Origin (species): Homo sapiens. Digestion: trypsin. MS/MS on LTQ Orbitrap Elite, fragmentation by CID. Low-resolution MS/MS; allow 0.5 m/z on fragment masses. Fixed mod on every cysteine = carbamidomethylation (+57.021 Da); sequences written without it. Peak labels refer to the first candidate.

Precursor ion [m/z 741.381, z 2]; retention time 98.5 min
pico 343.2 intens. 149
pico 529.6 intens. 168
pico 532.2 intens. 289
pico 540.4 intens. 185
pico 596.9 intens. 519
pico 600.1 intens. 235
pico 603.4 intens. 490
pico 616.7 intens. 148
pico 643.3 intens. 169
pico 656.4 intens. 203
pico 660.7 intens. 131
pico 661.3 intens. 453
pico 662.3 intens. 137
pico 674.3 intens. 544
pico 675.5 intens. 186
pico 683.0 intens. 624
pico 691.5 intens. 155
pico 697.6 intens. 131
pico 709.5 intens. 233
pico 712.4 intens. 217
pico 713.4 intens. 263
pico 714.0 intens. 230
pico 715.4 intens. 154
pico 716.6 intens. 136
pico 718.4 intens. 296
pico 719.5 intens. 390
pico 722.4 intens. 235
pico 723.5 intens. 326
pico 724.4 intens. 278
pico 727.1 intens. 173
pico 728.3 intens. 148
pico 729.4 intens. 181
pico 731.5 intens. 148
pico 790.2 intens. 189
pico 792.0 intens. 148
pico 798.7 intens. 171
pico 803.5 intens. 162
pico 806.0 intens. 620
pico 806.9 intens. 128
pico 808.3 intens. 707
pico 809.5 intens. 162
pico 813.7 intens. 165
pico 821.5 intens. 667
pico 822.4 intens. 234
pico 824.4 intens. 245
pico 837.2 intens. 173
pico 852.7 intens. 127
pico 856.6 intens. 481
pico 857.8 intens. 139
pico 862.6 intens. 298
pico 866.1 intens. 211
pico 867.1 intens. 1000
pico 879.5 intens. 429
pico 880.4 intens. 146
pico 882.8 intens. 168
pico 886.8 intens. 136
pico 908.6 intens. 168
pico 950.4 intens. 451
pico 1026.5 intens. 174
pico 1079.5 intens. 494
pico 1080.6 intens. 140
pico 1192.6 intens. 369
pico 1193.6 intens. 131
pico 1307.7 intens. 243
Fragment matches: 532.2 (y5); 661.3 (y6 +E); 808.3 (y7 +F); 879.5 (y8 +A); 1026.5 (y9 +F); 343.2 (b3 +TK(ac)A); 603.4 (b5 +LF); 674.3 (b6 +A); 821.5 (b7 +F); 950.4 (b8 +E); 1079.5 (b9 +E); 540.4 (b9++); 1192.6 (b10 +I); 596.9 (b10++); 1307.7 (b11 +D); 683.0 (b12++ +G); 643.3 (y6-H2O); 656.4 (b6-H2O); 803.5 (b7-H2O); 662.3 (y6 isotope); 675.5 (b6 isotope); 809.5 (y7 isotope); 822.4 (b7 isotope); 880.4 (y8 isotope); 1080.6 (b9 isotope); 1193.6 (b10 isotope)
Top hit: TK(ac)ALFAFEEIDGV
Chance of being right: 0.99
Explained intensity: 49%
Cleavages seen: 10 of 12
Residues whose order the peaks leave open: T1-A3